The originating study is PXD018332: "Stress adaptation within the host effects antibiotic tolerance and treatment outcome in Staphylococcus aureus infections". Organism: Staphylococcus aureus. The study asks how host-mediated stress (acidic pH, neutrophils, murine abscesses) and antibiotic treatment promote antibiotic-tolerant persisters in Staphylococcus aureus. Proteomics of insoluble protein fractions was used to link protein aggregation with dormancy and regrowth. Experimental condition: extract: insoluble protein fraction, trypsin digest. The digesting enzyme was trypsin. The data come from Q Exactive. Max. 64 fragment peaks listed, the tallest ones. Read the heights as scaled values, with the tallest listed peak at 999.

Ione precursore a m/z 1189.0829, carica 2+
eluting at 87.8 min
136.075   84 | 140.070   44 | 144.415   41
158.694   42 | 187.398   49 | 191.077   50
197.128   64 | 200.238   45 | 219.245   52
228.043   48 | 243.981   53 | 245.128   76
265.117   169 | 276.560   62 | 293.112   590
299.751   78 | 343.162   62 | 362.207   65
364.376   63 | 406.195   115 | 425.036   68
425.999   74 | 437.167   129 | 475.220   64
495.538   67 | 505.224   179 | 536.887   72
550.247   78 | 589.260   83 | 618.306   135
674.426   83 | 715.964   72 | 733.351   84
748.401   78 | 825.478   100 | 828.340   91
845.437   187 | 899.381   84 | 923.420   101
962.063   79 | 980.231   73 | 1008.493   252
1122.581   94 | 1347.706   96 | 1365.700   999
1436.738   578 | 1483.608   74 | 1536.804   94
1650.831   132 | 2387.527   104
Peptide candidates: {"YEISSFDVAPFLYLNINDEK": "90%"}
Formula: C111H161N23O35 | Calculated mass: 2376.1525 Da | Precursor error: -0.5 ppm | Cleavages seen: 9 of 19 | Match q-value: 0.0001 | Source protein: Lipid II isoglutaminyl synthase (glutamine-hydrolyzing) subunit MurT (murT, A0A0H3JUU7) | Organism: Staphylococcus aureus | Precursor neutral mass: 2376.151 Da | Residues the ladder does not order: Y1-E2, S4-F6, D7-V8, P10-L12, L14-N15, N17-K20
Peak assignments:
136.075  Y immonium
245.128  int PF
265.117  a2+
293.112  b2+
343.162  int IND
406.195  b3+
437.167  int SSFD
475.220  b4-H2O+
505.224  y4+
618.306  y5+
748.401  int PFLYLN
845.437  y7+
923.420  b8-H2O+
1008.493  y8+
1365.700  y11+
1436.738  y12+
1650.831  y14+